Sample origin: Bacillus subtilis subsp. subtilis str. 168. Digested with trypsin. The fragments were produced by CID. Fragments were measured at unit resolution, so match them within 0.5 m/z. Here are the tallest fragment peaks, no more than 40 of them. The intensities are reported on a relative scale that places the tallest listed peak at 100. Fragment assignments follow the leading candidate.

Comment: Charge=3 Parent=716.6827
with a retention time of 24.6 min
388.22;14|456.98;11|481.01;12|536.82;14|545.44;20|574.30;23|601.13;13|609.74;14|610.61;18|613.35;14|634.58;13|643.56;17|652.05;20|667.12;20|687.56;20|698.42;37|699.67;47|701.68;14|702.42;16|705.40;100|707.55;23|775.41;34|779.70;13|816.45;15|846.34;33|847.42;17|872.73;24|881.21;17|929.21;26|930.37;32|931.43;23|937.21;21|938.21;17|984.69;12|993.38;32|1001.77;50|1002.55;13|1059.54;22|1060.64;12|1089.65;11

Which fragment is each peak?
y3 388.22, y5 574.30, y6 702.42, y7 816.45, y8 930.37, y9 1059.54, y11²⁺ 652.05, y12²⁺ 687.56, y17²⁺ 993.38, b6 775.41, b7 846.34, b8²⁺ 481.01, b9 1089.65, b9²⁺ 545.44, b10²⁺ 609.74, b11²⁺ 667.12, b15²⁺ 881.21, b17²⁺ 1001.77, b7+i 847.42, y8+i 931.43, y9+i 1060.64

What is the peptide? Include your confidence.
1) YIRNEVANEENNQDALQK (0.99)

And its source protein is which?
Large ribosomal subunit protein bL17 (rplQ, P20277), residues 65 to 82.

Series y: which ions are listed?
y3, y5, y6, y7, y8, y9, y11, y12 and y17.

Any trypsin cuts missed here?
1 found, after R3.

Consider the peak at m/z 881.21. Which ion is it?
m/z 881.21: b15²⁺, the first 15 residues (YIRNEVANEENNQDA), charge 2+.